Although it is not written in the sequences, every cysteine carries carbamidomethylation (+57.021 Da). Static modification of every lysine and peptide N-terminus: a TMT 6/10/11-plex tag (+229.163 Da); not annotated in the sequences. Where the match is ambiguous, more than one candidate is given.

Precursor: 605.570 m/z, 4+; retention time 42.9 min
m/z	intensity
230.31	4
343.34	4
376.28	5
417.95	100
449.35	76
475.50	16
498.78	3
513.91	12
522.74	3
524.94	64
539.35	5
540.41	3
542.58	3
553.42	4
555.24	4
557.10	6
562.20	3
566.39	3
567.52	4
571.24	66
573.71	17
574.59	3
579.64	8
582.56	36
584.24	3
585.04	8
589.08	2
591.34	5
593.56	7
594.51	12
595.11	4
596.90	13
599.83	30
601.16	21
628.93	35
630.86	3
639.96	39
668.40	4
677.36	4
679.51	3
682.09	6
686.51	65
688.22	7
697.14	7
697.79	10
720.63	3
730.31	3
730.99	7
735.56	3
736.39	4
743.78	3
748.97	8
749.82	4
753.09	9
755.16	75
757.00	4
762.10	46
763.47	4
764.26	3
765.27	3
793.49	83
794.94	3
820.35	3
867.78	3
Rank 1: RVAED(-18.01)DEDDDVDTKK, 60%; alternatively RVAEDD(-18.01)EDDDVDTKK, 25%
Localization is not certain.
Measured neutral mass: 2418.251 Da
Fragment annotation (top candidate): 417.95 y3++, 793.49 b12++, 449.35 b6++, 571.24 b8++, 686.51 b10++, 524.94 y5++, 762.10 y9++, 639.96 y7++, 582.56 y6++, 628.93 b9++, 601.16 p-H2O++++, 475.50 y4++, 513.91 b7++, 697.79 y8++, 753.09 y9-H2O++, 376.28 y1, 539.35 b3-NH3, 668.40 b4-NH3

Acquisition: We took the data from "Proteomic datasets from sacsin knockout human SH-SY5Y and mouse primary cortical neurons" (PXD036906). Species of origin: Mus musculus. The enzyme used for digestion was trypsin. Fragmentation | CID. Low-resolution MS/MS; allow 0.5 m/z on fragment masses.